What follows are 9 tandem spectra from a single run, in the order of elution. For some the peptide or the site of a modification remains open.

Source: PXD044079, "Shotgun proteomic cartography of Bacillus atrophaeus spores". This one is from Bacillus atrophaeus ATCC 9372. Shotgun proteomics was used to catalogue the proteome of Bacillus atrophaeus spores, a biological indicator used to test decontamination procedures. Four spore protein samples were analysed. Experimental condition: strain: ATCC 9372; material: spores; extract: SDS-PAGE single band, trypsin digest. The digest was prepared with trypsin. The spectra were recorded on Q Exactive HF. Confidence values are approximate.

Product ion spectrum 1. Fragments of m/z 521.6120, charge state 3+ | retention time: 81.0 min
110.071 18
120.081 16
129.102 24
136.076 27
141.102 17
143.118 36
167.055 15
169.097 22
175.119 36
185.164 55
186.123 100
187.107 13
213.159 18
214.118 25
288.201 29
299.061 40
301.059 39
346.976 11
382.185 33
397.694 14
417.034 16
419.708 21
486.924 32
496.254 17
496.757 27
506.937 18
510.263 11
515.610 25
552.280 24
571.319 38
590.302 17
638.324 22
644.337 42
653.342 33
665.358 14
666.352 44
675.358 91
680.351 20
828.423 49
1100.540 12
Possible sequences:
#1 NVGILLDTKGPEIR and a calcium ion in place of two protons (+37.947 Da), position not fixed by the fragments	0.40
Annotated peaks: 186.123 is a2, 675.358 is y12 2+, 666.352 is y12-H2O 2+, 571.319 is y5, 175.119 is y1, 288.201 is y2, 496.757 is b9 2+, 214.118 is b2, 515.610 is prec-H2O 3+, 590.302 is y10 2+

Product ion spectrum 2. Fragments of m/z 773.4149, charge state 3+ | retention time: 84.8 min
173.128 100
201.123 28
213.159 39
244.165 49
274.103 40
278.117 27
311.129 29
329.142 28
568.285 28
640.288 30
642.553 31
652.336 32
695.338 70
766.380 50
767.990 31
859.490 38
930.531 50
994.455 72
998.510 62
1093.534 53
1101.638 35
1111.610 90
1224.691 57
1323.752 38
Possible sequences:
#1 TVNELGRLDILVNNAGEQHPK selected as M+1	0.90
Order not fixed by the main ion series: T1-V2, N3-D9, G16-H19, P20-K21
Annotated peaks: 173.128 is a2, 1111.610 is b10, 994.455 is y9, 695.338 is y6, 998.510 is b9, 1224.691 is b11, 1093.534 is y10, 766.380 is y7, 244.165 is y2, 213.159 is internal LV, 1323.752 is b12, 201.123 is b2

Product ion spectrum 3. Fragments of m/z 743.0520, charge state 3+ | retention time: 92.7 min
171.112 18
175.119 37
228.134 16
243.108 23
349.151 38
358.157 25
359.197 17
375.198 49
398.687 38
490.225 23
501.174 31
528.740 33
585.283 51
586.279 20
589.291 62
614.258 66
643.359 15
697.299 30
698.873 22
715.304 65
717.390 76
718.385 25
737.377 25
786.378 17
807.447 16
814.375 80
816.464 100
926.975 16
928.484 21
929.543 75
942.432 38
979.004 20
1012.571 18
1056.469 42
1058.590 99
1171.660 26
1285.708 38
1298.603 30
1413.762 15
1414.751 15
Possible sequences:
#1 M[+15.9949]GGE[-18.0106]QITVQNLEIVKVDAER	0.85
Error: +1.2 ppm; Order not fixed by the main ion series: M1-Q5, A18-E19
Annotated peaks: 816.464 is y7, 1058.590 is y9, 814.375 is b8, 717.390 is y6, 929.543 is y8, 614.258 is b6, 715.304 is b7, 589.291 is y5, 375.198 is y3, 1056.469 is b10, 1285.708 is y11, 942.432 is b9, 175.119 is y1, 501.174 is b5, 697.299 is b7-H2O, 1298.603 is b12, 1171.660 is y10, 737.377 is prec-NH3 3+, 490.225 is y4, 243.108 is internal QN, 698.873 is y12-NH3 2+, 359.197 is y6 2+, 786.378 is a8, 228.134 is internal VQ, 807.447 is y14 2+, 926.975 is b17 2+, 643.359 is y11 2+, 1413.762 is y12

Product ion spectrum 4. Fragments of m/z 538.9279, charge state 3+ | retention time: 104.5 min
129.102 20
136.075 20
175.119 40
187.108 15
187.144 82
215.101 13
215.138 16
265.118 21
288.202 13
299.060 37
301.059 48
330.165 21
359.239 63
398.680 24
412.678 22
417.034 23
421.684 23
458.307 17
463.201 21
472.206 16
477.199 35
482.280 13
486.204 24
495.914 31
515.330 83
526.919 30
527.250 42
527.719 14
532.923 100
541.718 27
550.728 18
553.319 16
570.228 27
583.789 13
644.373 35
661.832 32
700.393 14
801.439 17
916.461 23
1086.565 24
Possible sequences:
#1 EYGVLIEEEGVALR plus a calcium ion in place of two protons (+37.947 Da), site not determined	0.90
Annotated peaks: 532.923 is prec-H2O 3+, 515.330 is y5, 359.239 is y3, 527.250 is y9 2+, 175.119 is y1, 644.373 is y6, 661.832 is y12 2+, 495.914 is y13 3+, 265.118 is a2, 136.075 is imm. Y, 458.307 is y4, 583.789 is y10 2+, 288.202 is y2

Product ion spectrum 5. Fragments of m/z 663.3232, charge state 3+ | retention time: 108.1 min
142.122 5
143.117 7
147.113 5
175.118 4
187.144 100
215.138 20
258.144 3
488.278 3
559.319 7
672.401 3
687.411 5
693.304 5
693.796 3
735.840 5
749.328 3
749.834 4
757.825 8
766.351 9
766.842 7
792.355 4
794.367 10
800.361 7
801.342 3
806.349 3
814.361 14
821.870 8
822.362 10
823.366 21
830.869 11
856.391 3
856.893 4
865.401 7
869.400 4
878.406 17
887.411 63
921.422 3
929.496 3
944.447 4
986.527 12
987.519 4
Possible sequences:
#1 TILENTEYGLELQGIEK plus a calcium ion in place of two protons (+37.947 Da), site not determined	0.40
Annotated peaks: 187.144 is a2, 887.411 is y15 2+, 215.138 is b2, 878.406 is y15-H2O 2+, 830.869 is y14 2+, 822.362 is y14-NH3 2+, 766.351 is y13 2+, 821.870 is y14-H2O 2+, 147.113 is y1, 258.144 is y2-H2O

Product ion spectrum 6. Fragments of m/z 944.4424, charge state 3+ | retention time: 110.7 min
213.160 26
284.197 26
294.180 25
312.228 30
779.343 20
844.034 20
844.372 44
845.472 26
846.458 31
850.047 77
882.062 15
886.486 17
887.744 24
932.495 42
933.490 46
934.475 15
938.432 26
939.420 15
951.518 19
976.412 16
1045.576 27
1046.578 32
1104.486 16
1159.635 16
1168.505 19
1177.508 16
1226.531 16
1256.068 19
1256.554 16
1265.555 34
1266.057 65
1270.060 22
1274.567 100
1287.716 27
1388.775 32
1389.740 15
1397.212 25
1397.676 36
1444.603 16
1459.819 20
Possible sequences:
#1 GILPDSNEEVVRESSDDAPFSALAFK + a potassium ion in place of a proton (+37.956 Da) (site open)	0.40
Annotated peaks: 1274.567 is y23 2+, 850.047 is y23 3+, 1266.057 is y23-NH3 2+, 1265.555 is y23-H2O 2+, 938.432 is prec-H2O 3+, 284.197 is b3, 294.180 is y2, 1168.505 is y21 2+, 951.518 is y9, 976.412 is b18 2+, 1177.508 is b22 2+

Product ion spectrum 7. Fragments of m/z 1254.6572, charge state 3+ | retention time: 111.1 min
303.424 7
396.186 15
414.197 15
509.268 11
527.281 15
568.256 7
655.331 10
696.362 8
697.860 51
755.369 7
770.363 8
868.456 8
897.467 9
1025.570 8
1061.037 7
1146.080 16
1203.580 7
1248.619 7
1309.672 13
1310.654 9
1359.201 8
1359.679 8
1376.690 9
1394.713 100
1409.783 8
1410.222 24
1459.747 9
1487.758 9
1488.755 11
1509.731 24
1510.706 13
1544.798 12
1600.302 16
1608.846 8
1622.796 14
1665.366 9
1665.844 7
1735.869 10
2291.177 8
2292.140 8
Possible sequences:
#1 TATGTIQNGVTVIVDGINGDVIIDPSADTVKKYEEK selected as M+1	0.90
Order not fixed by the main ion series: T1-T5, G9-T11, I13-V14, G16-I17, N18-V21, P25-K31, Y33-K36
Annotated peaks: 1394.713 is y12, 697.860 is y12 2+, 1509.731 is y13, 1600.302 is y30-NH3 2+, 1146.080 is y21 2+, 414.197 is b5-H2O, 527.281 is b6-H2O, 1622.796 is y14, 1309.672 is y24 2+, 1544.798 is y29 2+, 1735.869 is y33-NH3 2+, 655.331 is b7-H2O, 1665.366 is y31 2+, 1487.758 is y28 2+, 1376.690 is y12-H2O, 770.363 is b8-NH3, 868.456 is y15 2+, 1359.201 is y25 2+, 696.362 is y5, 1608.846 is y30 2+, 2291.177 is y21, 1203.580 is y22 2+, 1061.037 is y19 2+, 1248.619 is prec-NH3 3+, 755.369 is y13 2+, 568.256 is y4

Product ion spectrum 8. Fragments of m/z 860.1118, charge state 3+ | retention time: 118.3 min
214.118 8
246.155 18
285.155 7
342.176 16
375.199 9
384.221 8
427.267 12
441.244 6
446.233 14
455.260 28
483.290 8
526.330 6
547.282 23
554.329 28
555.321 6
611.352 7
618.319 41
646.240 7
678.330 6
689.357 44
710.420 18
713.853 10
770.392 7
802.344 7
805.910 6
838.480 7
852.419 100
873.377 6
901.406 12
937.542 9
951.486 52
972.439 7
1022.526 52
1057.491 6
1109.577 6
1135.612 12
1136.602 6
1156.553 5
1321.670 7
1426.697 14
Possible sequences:
#1 AAAAGIVGVQVDGM[+15.9949]DALAVYAATAEAR selected as M+1	0.90
Order not fixed by the main ion series: D12-M14, D15-A16, A26-R27
Annotated peaks: 852.419 is y8, 1022.526 is y10, 951.486 is y9, 689.357 is y7, 618.319 is y6, 455.260 is b6, 554.329 is b7, 547.282 is y5, 710.420 is b9, 246.155 is y2, 342.176 is b5, 446.233 is y4, 427.267 is a6, 1135.612 is y11, 937.542 is b11, 375.199 is y3, 214.118 is b3, 384.221 is internal VGVQ, 838.480 is b10, 611.352 is b8, 1321.670 is y13, 285.155 is b4, 526.330 is a7

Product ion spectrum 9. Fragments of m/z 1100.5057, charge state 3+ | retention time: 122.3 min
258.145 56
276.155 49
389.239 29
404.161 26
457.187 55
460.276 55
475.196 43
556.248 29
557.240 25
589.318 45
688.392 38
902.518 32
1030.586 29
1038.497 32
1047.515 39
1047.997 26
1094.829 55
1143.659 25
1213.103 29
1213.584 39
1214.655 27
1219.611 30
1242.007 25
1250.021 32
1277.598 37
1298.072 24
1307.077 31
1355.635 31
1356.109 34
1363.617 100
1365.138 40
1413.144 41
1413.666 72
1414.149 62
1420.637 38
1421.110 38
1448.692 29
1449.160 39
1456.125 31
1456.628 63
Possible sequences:
#1 GMNTAVGDEGGFAPNLGSNEEALQTIVEAIEK plus a calcium ion in place of two protons (+37.947 Da), site not determined	0.40
Annotated peaks: 1363.617 is y26 2+, 258.145 is y2-H2O, 457.187 is b5-H2O, 460.276 is y4, 1094.829 is prec-NH3 3+, 276.155 is y2, 589.318 is y5, 475.196 is b5, 1413.144 is y27 2+, 688.392 is y6, 1277.598 is y24 2+, 902.518 is y8, 1448.692 is y28 2+, 1030.586 is y9, 389.239 is y3, 556.248 is b6-H2O, 404.161 is b4, 557.240 is b6-NH3, 1143.659 is y10